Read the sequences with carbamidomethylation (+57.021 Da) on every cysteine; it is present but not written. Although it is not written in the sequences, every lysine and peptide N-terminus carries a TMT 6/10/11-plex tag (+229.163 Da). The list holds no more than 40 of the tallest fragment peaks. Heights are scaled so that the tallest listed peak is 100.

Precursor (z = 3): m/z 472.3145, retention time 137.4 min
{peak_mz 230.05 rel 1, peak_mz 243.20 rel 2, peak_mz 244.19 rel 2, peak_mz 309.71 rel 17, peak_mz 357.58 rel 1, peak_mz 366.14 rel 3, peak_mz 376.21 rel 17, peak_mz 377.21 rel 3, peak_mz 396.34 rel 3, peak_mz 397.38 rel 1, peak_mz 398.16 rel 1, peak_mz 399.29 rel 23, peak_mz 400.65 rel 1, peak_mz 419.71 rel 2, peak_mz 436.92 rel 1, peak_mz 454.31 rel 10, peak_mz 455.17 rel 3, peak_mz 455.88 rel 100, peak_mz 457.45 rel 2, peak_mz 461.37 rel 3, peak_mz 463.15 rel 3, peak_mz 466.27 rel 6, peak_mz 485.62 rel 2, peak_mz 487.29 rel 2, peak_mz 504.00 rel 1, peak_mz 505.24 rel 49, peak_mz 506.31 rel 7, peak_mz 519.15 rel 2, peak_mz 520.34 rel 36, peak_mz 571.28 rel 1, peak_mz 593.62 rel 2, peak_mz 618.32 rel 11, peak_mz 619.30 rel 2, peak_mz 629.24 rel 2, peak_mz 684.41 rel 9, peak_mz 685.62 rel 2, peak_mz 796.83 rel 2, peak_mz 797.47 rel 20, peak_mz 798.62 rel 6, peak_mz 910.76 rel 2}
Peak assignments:
y3^2 309.71
y4^2 366.14
y1 376.21
y1+i 377.21
b5^2 399.29
b6^2 455.88
precursor-H2O^3 466.27
y2 505.24
y2+i 506.31
b7^2 520.34
y3 618.32
y3+i 619.30
b4 684.41
b5 797.47
b5+i 798.62
Best match: VIEILIEK
Assignment confidence: probable
Alternatives: VLELLLEK [outside chance]
Mods: only the fixed ones
Cleavages seen: 4 of 7
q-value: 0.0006
Measured neutral mass: 1413.922 Da

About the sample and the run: Species in the dataset: Homo sapiens and Mus musculus. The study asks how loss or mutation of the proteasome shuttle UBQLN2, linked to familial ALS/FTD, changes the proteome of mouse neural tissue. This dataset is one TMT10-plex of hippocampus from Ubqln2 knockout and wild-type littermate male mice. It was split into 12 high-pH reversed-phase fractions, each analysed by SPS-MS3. Cleavage enzyme: trypsin. Frag. method: CID. Fragment tolerance: 0.5 m/z.